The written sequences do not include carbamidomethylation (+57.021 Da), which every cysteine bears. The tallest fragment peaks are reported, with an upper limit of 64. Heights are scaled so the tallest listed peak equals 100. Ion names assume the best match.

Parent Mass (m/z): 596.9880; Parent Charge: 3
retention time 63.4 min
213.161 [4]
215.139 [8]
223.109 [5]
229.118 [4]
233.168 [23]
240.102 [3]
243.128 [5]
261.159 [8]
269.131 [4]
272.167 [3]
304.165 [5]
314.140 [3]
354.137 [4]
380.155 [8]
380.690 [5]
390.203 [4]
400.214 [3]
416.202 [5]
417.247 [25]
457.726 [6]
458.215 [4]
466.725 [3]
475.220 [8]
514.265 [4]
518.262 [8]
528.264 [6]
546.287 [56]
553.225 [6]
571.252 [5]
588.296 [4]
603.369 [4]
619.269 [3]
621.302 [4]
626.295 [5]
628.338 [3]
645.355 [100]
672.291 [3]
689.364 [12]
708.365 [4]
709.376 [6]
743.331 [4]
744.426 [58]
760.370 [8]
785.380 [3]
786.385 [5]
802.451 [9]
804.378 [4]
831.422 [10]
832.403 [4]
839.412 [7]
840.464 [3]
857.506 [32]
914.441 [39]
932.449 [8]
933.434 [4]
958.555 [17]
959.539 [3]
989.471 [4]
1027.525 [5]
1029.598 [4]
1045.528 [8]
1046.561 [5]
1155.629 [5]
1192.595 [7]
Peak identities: 304.17 = y2+; 417.25 = y3+; 546.29 = y4+; 645.36 = y5+; 744.43 = y6+; 857.51 = y7+; 958.56 = y8+; 1029.60 = y9+; 261.16 = b2+; 390.20 = b3+; 518.26 = b4+; 760.37 = b6+; 932.45 = b8+; 1045.53 = b9+; 400.21 = y3-NH3+; 628.34 = y5-NH3+; 743.33 = b6-NH3+; 914.44 = b8-H2O+; 1027.53 = b9-H2O+; 233.17 = a2+; 213.16 = int LV; 215.14 = int TL; 229.12 = int VE
Possible peptides:
  FLEQQNATLVVEIER: 0.99
Formula: C79H129N21O26; Monoisotopic mass: 1787.9418 Da; Mass error: +0.2 ppm; Explained intensity: 68%; Bonds covered: 11 of 14; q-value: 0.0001; Observed mass: 1787.942 Da; Order not fixed by the main ion series: F1-L2, Q5-N6, E14-R15

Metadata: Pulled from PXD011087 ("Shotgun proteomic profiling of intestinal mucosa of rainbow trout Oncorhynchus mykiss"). Taxon: Oncorhynchus mykiss. Recorded for this sample: material: posterior intestinal mucosa; treatment: mock exposure (sterile tryptic soya broth); time: 3 days post exposure; extract: FASP tryptic digest. The enzyme used for digestion was trypsin. Data were collected on TripleTOF 5600.